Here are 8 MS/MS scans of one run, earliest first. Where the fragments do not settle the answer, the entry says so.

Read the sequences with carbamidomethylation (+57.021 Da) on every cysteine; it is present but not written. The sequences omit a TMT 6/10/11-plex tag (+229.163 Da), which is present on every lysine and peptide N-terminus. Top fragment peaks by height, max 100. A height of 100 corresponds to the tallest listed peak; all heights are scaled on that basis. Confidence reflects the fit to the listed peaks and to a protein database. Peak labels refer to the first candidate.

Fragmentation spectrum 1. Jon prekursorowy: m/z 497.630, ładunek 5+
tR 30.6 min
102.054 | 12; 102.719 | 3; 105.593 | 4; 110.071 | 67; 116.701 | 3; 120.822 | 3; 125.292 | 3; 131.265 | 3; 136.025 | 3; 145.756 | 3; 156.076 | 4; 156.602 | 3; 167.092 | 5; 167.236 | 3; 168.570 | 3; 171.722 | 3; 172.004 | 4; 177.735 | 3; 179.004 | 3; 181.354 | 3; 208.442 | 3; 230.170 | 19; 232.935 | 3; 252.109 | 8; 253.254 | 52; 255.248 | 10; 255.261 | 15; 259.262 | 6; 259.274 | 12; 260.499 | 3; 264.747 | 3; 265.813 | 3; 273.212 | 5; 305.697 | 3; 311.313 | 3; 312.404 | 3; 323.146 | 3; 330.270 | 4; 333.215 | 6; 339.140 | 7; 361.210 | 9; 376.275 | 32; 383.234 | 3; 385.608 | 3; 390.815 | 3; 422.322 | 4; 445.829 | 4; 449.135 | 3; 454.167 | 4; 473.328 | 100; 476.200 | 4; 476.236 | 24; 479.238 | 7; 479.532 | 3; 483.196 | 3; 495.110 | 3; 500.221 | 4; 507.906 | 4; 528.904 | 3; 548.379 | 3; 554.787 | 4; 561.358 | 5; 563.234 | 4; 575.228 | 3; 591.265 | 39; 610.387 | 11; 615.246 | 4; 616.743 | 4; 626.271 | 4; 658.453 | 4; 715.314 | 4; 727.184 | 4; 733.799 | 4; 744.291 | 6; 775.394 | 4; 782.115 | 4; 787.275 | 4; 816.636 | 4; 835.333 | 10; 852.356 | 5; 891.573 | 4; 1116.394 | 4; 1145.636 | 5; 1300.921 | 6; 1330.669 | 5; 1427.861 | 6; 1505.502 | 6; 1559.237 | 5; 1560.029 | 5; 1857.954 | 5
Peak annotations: y1 = 376.28, y2 = 473.33, y3 = 610.39, y3++ = 305.70, b1 = 361.21, b2 = 476.24, b3 = 591.27, b5 = 835.33, a1 = 333.22, internal-GGH = 252.11, internal-DRNN = 500.22, imm E = 102.05, imm H = 110.07, intact tag = 230.17
Rank 1: MDDEDDRNNSSDGGHHPK (85%); something unlisted (15%)
Modifications: only the fixed ones; Bond coverage: 7 of 17

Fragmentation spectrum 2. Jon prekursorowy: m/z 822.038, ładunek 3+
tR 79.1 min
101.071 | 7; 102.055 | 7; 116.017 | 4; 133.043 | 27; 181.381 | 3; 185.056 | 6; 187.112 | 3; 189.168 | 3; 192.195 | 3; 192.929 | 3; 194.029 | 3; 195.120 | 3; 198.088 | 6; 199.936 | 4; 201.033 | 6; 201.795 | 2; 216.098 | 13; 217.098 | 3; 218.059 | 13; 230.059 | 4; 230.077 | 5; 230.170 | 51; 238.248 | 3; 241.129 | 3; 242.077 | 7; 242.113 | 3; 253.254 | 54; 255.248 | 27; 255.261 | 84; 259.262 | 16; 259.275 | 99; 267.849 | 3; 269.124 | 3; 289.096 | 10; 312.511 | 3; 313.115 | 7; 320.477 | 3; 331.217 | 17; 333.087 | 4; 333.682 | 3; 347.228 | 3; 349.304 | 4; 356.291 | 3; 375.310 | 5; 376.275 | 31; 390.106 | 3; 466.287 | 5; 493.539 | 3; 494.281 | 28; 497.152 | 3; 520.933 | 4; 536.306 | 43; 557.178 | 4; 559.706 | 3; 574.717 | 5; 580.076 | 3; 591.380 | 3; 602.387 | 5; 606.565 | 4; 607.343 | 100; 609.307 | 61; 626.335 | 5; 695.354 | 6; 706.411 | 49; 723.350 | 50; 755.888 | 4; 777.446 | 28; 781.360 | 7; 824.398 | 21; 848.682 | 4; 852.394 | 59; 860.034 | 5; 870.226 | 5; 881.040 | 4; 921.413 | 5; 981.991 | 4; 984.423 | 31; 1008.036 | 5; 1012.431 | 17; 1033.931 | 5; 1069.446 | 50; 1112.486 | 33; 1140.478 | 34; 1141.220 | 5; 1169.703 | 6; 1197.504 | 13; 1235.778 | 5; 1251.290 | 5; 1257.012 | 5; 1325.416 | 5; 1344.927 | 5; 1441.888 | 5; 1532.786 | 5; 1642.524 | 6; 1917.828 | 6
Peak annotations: no ion series assigned
Rank 1: no confident match

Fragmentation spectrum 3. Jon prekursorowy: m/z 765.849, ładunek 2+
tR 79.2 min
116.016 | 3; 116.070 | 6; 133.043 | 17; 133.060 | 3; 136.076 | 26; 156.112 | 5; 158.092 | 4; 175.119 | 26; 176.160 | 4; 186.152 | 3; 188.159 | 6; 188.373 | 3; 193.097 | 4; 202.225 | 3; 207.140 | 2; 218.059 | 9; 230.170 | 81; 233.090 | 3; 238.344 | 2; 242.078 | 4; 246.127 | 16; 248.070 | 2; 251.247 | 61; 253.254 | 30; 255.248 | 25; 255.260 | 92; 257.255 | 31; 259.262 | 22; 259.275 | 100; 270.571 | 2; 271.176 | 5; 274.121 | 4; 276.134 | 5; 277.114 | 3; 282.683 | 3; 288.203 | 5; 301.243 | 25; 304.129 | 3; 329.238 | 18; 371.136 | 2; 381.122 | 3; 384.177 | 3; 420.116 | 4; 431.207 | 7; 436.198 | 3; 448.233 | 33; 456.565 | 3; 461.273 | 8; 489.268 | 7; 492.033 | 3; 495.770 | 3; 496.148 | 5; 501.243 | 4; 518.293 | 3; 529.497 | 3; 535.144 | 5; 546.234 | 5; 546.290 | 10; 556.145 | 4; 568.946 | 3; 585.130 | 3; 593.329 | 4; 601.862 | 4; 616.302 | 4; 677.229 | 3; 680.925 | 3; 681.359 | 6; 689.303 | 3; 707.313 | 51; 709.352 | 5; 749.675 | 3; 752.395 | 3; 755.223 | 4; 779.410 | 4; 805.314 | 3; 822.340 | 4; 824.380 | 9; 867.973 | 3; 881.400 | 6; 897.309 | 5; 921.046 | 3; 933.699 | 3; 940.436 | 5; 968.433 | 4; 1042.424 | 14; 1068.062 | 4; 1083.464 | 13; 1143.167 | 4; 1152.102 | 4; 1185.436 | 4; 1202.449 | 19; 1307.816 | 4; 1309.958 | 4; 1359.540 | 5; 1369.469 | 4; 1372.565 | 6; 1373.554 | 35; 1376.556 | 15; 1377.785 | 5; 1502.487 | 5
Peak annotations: y1 = 175.12, y2 = 288.20, y3 = 448.23, y6 = 707.31, y7 = 822.34, y9 = 1042.42, y10 = 1202.45, b1 = 329.24, b2 = 489.27, b3 = 546.29, b4 = 709.35, b5 = 824.38, b6 = 881.40, b7 = 968.43, b8 = 1083.46, y1-NH3 = 158.09, y2-NH3 = 271.18, y3-NH3 = 431.21, y4-NH3 = 546.23, y6-H2O = 689.30, y7-NH3 = 805.31, y10-NH3 = 1185.44, a1 = 301.24, a2 = 461.27, a3 = 518.29, a4 = 681.36, a7 = 940.44, internal-CGY = 381.12, internal-GSDC = 420.12, internal-CGYD = 496.15, imm C(cam) = 133.04, imm Y = 136.08, intact tag = 230.17
Rank 1: VCGYDGSDCIR (99%)
Modifications: only the fixed ones; Bond coverage: 10 of 10

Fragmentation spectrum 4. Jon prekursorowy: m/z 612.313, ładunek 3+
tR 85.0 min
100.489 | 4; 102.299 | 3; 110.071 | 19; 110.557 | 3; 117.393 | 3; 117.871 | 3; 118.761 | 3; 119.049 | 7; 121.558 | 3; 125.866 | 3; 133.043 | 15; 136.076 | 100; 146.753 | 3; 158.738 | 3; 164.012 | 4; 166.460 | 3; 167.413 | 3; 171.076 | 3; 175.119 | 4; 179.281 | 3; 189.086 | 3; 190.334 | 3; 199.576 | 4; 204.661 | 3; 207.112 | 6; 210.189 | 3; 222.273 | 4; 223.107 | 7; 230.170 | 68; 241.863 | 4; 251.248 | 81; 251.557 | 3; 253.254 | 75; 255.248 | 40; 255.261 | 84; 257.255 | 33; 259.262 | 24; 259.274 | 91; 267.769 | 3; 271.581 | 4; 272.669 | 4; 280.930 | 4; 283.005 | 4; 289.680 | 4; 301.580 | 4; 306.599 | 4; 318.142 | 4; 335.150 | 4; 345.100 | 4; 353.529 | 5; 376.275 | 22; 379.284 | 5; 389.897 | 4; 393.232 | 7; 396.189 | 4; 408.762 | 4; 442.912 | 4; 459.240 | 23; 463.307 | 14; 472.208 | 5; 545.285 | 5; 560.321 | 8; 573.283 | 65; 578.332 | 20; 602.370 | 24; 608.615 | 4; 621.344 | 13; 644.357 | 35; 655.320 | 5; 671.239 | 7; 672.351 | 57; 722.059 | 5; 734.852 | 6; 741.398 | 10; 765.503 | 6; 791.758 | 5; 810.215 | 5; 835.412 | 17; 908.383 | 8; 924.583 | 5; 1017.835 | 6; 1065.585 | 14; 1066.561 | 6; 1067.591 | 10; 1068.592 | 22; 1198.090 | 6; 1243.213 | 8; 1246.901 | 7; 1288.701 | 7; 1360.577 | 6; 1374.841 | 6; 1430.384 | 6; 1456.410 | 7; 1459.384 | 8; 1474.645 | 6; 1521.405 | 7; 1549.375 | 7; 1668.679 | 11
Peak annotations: y1 = 376.28, y2 = 463.31, y3 = 578.33, y4 = 741.40, b2 = 459.24, b3 = 573.28, b4 = 672.35, b5 = 835.41, y3-H2O = 560.32, b4-NH3 = 655.32, a3 = 545.29, a4 = 644.36, imm Y = 136.08, intact tag = 230.17
Rank 1: NDNVYATSYDSK (99%)
Modifications: only the fixed ones; Bond coverage: 8 of 11

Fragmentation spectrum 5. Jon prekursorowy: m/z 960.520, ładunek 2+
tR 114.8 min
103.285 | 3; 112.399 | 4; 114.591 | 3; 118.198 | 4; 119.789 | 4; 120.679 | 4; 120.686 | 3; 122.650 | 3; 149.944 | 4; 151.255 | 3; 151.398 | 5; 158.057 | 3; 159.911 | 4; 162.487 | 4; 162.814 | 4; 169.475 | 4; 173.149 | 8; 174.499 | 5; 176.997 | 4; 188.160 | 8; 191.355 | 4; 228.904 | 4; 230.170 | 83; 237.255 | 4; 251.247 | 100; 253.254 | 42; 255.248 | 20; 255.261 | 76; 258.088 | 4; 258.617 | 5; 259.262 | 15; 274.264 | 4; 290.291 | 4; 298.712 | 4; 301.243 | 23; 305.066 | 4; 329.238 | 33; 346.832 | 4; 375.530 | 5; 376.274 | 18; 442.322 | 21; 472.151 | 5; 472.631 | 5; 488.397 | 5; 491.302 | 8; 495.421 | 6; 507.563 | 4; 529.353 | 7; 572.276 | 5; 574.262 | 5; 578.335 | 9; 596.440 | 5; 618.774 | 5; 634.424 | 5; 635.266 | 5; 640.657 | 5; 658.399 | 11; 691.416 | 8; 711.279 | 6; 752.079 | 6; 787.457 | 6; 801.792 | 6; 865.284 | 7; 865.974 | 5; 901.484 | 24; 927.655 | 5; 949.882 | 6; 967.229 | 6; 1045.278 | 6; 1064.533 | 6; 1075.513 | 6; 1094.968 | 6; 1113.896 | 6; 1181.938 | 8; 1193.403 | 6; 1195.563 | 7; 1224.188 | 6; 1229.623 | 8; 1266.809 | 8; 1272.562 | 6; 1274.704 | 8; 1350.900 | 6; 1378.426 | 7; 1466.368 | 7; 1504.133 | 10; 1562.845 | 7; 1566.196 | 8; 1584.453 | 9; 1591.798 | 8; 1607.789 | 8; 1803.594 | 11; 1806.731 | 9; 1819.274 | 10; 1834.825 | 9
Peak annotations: y1 = 376.27, y2 = 491.30, y3 = 578.34, y4 = 691.42, y12 = 1591.80, b1 = 329.24, b2 = 442.32, b3 = 529.35, b4 = 658.40, b6 = 901.48, b9 = 1229.62, a1 = 301.24, intact tag = 230.17
Rank 1: VISEQDVNDISDK (99%)
Modifications: only the fixed ones; Bond coverage: 9 of 12

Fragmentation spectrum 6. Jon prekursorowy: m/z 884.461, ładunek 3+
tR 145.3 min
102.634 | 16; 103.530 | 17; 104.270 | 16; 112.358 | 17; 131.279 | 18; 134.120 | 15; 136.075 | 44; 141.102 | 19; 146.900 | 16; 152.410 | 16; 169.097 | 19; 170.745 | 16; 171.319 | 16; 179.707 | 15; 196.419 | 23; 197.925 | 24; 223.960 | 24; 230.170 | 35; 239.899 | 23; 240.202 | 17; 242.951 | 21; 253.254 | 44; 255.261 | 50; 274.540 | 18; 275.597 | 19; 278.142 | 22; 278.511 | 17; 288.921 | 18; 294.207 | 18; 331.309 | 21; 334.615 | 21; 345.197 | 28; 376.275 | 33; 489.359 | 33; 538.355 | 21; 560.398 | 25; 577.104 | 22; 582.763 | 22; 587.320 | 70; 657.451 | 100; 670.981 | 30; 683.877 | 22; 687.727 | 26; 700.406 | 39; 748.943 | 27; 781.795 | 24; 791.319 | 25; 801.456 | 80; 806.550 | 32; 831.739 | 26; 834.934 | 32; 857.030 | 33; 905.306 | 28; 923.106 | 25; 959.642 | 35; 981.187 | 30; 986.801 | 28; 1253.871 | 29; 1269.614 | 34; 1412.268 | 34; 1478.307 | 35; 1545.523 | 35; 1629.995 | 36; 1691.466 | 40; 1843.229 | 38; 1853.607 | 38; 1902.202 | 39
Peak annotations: y1 = 376.28, y2 = 489.36, y3 = 560.40, y4 = 657.45, b1 = 345.20, b3 = 587.32, b4 = 700.41, b5 = 801.46, imm Y = 136.08, intact tag = 230.17
Rank 1: DIEITCQEYEQENLPALK (90%)
Modifications: only the fixed ones; Bond coverage: 8 of 17

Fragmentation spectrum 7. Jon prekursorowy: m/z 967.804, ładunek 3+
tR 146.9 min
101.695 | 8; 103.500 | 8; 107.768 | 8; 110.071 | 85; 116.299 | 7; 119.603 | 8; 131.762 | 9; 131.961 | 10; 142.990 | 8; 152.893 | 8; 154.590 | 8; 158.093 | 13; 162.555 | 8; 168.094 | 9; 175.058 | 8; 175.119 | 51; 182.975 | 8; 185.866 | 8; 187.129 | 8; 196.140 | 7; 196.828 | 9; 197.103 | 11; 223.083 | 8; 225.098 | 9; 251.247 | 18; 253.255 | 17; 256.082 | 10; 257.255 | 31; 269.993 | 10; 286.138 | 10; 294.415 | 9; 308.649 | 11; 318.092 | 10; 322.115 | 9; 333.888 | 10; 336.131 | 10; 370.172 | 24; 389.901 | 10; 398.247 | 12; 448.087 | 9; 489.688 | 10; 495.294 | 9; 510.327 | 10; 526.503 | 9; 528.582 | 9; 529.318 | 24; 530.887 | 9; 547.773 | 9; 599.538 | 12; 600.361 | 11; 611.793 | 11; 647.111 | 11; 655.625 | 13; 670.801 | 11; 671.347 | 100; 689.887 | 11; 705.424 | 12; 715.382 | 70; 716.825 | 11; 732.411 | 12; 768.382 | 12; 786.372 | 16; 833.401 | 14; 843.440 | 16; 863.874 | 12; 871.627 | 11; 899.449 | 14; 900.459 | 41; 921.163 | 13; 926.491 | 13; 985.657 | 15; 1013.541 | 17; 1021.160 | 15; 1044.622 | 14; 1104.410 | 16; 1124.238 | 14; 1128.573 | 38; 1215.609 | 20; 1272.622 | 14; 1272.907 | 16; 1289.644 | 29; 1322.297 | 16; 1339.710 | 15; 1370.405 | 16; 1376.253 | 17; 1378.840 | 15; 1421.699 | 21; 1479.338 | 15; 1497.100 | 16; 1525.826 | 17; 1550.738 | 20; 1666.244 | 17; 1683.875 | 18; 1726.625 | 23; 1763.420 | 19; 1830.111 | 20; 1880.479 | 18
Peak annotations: y1 = 175.12, y6 = 671.35, y7 = 786.37, y8 = 899.45, y11 = 1289.64, b3 = 529.32, b5 = 715.38, b6 = 843.44, b7 = 900.46, b8 = 1013.54, b9 = 1128.57, b10 = 1215.61, y1-NH3 = 158.09, y3-NH3 = 370.17, y11-NH3 = 1272.62, internal-GID = 286.14, imm H = 110.07
Rank 1: GLEADQGIDSHEMNYLLDGNLPDR (99%)
Modifications: only the fixed ones; Bond coverage: 12 of 23

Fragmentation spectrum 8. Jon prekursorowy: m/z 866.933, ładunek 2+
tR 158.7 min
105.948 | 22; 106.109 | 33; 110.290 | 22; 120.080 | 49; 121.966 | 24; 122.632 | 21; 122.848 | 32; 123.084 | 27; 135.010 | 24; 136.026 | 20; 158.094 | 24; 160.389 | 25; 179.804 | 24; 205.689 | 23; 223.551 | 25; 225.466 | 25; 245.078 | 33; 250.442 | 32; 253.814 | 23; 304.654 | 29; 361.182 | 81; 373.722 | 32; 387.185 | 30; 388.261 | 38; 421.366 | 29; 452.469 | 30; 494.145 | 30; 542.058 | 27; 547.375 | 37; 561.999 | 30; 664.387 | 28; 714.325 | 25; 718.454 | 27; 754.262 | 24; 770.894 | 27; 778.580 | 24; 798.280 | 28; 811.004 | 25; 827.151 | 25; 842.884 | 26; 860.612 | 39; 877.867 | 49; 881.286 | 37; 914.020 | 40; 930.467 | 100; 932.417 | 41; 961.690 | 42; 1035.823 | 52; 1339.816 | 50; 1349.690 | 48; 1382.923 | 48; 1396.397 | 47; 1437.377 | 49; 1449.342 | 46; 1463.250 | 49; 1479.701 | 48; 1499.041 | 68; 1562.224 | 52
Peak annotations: no ion series assigned
Rank 1: no confident match

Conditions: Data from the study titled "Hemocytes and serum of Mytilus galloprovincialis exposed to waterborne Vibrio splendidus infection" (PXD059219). Source organism: Mytilus galloprovincialis. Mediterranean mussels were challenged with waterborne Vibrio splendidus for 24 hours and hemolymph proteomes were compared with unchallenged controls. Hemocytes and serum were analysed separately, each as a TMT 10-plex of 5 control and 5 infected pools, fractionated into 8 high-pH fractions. Recorded for this sample: run type: fraction series; material: hemocytes; tmt mix: 5 control and 5 Vibrio splendidus infected pools; fraction: high pH fraction 3. Protein cleavage by trypsin. Acquisition instrument: LTQ Orbitrap Elite.